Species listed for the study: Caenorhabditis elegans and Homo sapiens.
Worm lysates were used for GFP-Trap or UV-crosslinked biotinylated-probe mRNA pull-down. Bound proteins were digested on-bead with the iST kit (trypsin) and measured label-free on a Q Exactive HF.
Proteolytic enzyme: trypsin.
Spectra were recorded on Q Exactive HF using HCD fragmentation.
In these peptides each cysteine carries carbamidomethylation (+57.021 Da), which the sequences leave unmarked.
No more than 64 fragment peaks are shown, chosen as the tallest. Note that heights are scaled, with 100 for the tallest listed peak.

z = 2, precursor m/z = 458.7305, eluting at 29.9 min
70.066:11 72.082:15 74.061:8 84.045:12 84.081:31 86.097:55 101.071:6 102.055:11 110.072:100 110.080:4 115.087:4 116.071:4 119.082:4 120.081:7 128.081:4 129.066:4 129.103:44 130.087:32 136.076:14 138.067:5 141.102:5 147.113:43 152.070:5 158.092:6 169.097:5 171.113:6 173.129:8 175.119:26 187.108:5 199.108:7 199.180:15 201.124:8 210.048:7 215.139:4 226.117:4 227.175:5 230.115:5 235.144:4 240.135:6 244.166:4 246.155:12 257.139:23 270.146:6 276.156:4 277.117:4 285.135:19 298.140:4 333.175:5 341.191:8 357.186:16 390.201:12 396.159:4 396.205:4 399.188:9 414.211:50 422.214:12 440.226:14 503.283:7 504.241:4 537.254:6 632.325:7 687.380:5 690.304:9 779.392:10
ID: HFELGGQ(deam)K
How sure: secure, 99%
Calculated mass: 915.4450 Da
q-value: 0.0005
Protein match: Large ribosomal subunit protein eL42 (rpl-36A, P48166)
Residues: 89-96
Neutral mass: 915.446 Da
Residues whose order the peaks leave open: none
Assignments: immonium E-H2O (84.05), immonium K-NH3 (84.08), immonium L/I (86.10), immonium E (102.06), immonium H (110.07), immonium F (120.08), y1-H2O (129.10), y1-NH3 (130.09), y1 (147.11), internal LG (171.11), a2 (257.14), y2 (276.16), internal FE (277.12), b2 (285.14), y3 (333.18), y4 (390.20), y5 (503.28), y6 (632.33), y7 (779.39)